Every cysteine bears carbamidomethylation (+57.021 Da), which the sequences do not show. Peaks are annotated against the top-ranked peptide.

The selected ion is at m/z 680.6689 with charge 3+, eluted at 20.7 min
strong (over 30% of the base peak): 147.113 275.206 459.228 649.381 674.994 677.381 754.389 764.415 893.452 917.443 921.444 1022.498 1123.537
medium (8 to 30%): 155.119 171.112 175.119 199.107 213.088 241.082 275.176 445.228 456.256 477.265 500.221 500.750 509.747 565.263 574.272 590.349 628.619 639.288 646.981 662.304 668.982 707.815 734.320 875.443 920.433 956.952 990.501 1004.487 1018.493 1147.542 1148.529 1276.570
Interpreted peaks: y1 (147.113); y2 (275.206); y4 (477.265); y5 (590.349); y6 (677.381); y7 (764.415); y8 (893.452); y9 (1022.498); y10 (1123.537); y16++ (921.444); y17+++ (646.981); b2 (199.107); b4 (456.256); b7 (754.389); b8 (917.443); b8++ (459.228); b9 (1018.493); b9++ (509.747); b10 (1147.542); b10++ (574.272); b11 (1276.570); y8-H2O (875.443); y9-H2O (1004.487); b9-H2O++ (500.750); b10-H2O++ (565.263); a2 (171.112); a9 (990.501); precursor-NH3+++ (674.994)
Putative peptide: TPTRPSNYTEESSLSDKK - near certain, 99%
Molecular formula: C85H138N24O34; Protein match: uS12 prolyl 3-hydroxylase (A0A7M7QDC0); Location: 436-453; Taxon: Nasonia vitripennis; Measured neutral mass: 2038.985 Da

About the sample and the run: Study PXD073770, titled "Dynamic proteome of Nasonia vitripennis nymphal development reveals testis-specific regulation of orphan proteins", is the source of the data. The sample material stems from Nasonia vitripennis. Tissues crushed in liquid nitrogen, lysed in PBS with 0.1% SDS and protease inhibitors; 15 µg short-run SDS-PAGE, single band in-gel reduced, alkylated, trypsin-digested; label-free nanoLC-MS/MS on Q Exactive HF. Digestion enzyme: trypsin. The mass spectrometer was Q Exactive HF.